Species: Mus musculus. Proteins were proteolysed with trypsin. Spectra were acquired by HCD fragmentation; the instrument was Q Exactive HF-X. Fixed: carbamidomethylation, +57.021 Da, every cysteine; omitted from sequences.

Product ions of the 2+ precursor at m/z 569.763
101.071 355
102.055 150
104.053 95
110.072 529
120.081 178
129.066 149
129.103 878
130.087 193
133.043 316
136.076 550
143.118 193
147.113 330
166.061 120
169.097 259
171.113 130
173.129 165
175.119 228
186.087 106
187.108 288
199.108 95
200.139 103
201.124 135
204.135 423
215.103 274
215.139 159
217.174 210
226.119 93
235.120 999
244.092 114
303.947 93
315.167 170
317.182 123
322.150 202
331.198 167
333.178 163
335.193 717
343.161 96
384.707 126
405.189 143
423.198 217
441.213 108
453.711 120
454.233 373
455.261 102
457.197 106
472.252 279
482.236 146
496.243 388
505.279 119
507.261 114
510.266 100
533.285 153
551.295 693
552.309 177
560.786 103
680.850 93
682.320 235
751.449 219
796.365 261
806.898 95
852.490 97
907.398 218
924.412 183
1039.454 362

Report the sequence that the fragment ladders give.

The neutral mass of the precursor (m/z 569.763, 2+) is 1137.511 Da.

y ladder as read from the C-terminus, with water plus a proton (19.018) as the base:
y1 147.113: +128.095 = K
y2 204.135: +57.022 = G
y3 333.178: +129.043 = E
y4 496.243: +163.065 = Y
y5 682.320: +186.077 = W
y6 796.365: +114.045 = N
y7 924.412: +128.047 = Q
y8 1039.454: +115.042 = D
Last y -> MH+ (whole peptide): 99.06 = V

The b ions, taken from the N-terminus, build up from a proton (1.007):
b2 215.103: +214.096 = a gap that may be D + V (this step gives no order)
b3 343.161: +128.058 = Q
b4 457.197: +114.036 = N

The matching peptide is VDQNWYEGK; 1137.509 Da is its calculated mass.

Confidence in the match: 0.99
Explained peaks: 101.071 [immonium Q], 102.055 [immonium E], 129.103 [y1-H2O], 130.087 [y1-NH3], 136.076 [immonium Y], 147.113 [y1], 187.108 [a2], 204.135 [y2], 215.103 [b2], 315.167 [a3], 333.178 [y3], 343.161 [b3], 453.711 [y7-H2O²⁺], 457.197 [b4], 496.243 [y4], 682.320 [y5], 796.365 [y6], 907.398 [y7-NH3], 924.412 [y7], 1039.454 [y8]